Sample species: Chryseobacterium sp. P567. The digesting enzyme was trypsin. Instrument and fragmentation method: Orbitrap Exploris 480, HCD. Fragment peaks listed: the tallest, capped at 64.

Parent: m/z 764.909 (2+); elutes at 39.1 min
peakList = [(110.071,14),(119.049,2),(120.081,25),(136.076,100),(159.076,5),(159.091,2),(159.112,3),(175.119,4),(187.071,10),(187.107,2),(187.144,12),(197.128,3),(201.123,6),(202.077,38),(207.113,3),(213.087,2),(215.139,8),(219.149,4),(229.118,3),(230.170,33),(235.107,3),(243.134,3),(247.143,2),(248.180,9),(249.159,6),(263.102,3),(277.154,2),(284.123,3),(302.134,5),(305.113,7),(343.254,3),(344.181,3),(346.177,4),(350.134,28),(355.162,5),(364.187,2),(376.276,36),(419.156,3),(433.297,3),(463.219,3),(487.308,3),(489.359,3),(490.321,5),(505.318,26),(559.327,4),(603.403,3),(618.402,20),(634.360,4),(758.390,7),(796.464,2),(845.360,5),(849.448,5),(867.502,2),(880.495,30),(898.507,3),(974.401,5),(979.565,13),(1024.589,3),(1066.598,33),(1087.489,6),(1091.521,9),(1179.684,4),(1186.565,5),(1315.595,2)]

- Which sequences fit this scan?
  DAYISVDFLEK[+229.1629]
ID confidence: 99%
Runners-up: none

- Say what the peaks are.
  120.081 (imm. F) | 136.076 (imm. Y) | 159.076 (a2) | 159.112 (internal SV-CO) | 187.071 (b2) | 187.107 (internal SV) | 201.123 (internal IS) | 207.113 (internal AY-CO) | 215.139 (internal LE-CO) | 230.170 (tag ion) | 235.107 (internal AY) | 243.134 (internal LE) | 249.159 (internal YI-CO) | 263.102 (internal DF) | 277.154 (internal YI) | 284.123 (internal SVD-H2O) | 302.134 (internal SVD) | 346.177 (internal YIS-H2O) | 350.134 (b3) | 364.187 (internal YIS) | 376.276 (y1) | 463.219 (b4) | 487.308 (y2-H2O) | 505.318 (y2) | 618.402 (y3) | 880.495 (y5) | 979.565 (y6) | 1066.598 (y7) | 1179.684 (y8)

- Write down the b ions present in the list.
  b2, b3 and b4.